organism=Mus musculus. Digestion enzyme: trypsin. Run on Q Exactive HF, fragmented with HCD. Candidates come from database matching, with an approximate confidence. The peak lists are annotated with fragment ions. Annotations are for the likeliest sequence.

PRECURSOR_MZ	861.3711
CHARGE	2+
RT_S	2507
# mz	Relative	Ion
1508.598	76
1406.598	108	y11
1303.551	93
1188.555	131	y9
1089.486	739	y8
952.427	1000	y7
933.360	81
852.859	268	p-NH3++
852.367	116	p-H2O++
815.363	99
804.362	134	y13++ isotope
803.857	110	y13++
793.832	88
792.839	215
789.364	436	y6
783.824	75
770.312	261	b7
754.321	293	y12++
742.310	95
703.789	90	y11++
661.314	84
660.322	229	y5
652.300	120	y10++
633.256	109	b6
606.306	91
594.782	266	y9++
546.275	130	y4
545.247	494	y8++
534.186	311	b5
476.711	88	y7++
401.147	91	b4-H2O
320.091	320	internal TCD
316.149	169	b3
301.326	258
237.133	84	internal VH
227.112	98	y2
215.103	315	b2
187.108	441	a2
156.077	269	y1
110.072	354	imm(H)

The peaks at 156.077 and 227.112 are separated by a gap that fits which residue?
Gap 71.035: alanine (A), residue mass 71.037.

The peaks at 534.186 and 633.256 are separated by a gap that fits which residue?
The interval measures 99.070 and matches valine (V), residue mass 99.068.

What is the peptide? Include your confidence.
DVTCDVHYENYRAH - 99%

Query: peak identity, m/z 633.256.
The signal at m/z 633.256 corresponds to b6, namely the first 6 residues (DVTCDV), charge 1+.